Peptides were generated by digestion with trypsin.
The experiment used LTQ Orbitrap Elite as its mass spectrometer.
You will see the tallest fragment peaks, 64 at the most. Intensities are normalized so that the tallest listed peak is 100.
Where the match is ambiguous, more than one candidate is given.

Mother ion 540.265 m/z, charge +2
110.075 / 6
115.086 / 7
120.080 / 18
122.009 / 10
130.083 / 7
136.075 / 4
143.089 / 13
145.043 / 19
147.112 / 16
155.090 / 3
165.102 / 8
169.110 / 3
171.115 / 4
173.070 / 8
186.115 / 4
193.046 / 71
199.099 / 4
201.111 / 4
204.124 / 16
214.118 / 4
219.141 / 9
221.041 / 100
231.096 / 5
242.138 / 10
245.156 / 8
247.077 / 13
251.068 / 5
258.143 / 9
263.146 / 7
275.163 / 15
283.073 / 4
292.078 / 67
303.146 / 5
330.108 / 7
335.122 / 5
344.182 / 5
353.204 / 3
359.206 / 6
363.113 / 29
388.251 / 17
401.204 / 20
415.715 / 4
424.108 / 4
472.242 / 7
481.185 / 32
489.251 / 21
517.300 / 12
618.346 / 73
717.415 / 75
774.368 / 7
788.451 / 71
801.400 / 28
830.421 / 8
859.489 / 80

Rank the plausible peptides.
C(mmts)AAAVTELQK
How sure: 0.99

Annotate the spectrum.
  122.009 a1
  147.112 y1
  171.115 internal AV
  193.046 a2
  214.118 internal AAA
  221.041 b2
  231.096 internal TE
  258.143 y2-NH3
  292.078 b3
  335.122 a4
  344.182 internal TEL
  359.206 y6^2
  363.113 b4
  388.251 y3
  401.204 internal AVTE
  472.242 internal TELQ
  517.300 y4
  618.346 y5
  717.415 y6
  788.451 y7
  859.489 y8

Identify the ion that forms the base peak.
The peak at m/z 221.041 comes from b2, that is, the first 2 residues (CA), charge 1+.